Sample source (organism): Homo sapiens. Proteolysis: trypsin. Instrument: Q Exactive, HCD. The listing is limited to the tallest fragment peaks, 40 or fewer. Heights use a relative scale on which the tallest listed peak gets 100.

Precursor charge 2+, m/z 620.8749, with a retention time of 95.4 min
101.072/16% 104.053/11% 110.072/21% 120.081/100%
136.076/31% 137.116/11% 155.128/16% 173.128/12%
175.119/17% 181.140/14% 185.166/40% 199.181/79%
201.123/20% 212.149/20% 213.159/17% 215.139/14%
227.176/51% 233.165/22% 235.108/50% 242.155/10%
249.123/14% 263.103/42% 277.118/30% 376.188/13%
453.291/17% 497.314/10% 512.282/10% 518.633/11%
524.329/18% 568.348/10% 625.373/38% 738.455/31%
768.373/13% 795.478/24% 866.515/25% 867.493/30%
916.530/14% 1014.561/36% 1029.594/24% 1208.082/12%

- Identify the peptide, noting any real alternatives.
  ILFEITAGALGK[Label:13C(6)15N(2)]
Confidence: 99%
Alternatives: none close

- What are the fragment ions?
  imm F 120.081; y1-H2O 137.116; y1 155.128; a2 199.181; y2 212.149; int IT 215.139; b2 227.176; int FE-CO 249.123; int FE 277.118; y5 453.291; y6 524.329; y7 625.373; y8 738.455; y9 867.493; b9 916.530; y10 1014.561; b10 1029.594